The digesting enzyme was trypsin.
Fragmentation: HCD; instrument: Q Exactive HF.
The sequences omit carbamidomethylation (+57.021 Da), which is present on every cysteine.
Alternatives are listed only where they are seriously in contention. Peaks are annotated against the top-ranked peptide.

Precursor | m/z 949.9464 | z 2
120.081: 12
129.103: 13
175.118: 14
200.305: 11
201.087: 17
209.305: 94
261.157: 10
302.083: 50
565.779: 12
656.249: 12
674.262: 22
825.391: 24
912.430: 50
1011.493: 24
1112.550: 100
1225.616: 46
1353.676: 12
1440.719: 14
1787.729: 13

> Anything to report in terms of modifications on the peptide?
Modifications to report: none.

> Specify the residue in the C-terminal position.
Residue: arginine (R).

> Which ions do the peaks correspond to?
* 175.118 = y1+
* 825.391 = y7+
* 912.430 = y8+
* 1011.493 = y9+
* 1112.550 = y10+
* 1225.616 = y11+
* 1353.676 = y13+
* 1440.719 = y14+
* 201.087 = b2+
* 674.262 = b7+
* 656.249 = b7-H2O+
* 120.081 = imm(F)

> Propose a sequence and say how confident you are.
EAEESGAITVSGSEMFVR
Estimated confidence: very strong
Alternative assignments: n/a

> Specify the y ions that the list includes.
y1, y7, y8, y9, y10, y11, y13 and y14.

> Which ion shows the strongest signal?
That peak, m/z 1112.550, is y10+: the last 10 residues (TVSGSEMFVR), charge 1+.